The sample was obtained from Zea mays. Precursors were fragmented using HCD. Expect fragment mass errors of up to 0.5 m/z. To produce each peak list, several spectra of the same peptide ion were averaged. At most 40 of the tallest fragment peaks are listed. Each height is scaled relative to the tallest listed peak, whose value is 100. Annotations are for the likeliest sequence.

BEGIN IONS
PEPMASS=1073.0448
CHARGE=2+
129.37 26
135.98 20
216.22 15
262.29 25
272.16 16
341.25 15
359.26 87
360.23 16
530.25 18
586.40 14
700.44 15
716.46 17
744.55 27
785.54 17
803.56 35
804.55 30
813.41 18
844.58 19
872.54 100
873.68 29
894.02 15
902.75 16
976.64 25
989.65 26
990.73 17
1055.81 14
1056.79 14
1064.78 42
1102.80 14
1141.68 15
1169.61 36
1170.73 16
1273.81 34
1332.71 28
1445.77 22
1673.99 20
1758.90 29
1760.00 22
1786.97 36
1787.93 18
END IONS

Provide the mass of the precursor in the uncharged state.
That works out to 2144.075 Da: (m/z − 1.00728) × 2.

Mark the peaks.
262.29  y2 +DK
359.26  y3 +P
586.40  y5 +NL
700.44  y6 +N
813.41  y7 +L
976.64  y8 +Y
1273.81  y11 +PSI
272.16  b2 +RD
530.25  b4 +EE
744.55  b6 +TL
872.54  b7 +Q
1056.79  b9 +PS
1169.61  b10 +I
1332.71  b11 +Y
1445.77  b12 +L
1673.99  b14 +NN
1786.97  b15 +L
894.02  b15^2+
341.25  y3-H2O
716.46  a6
844.58  a7
1141.68  a10
1758.90  a15
129.37  a1 or y1-H2O
135.98  imm Y
360.23  y3 M+1
873.68  b7 M+1
1170.73  b10 M+1
1787.93  b15 M+1

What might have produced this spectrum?
RDEETLQPSIYLNNLPDK (0.99)

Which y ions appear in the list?
y2, y3, y5, y6, y7, y8 and y11.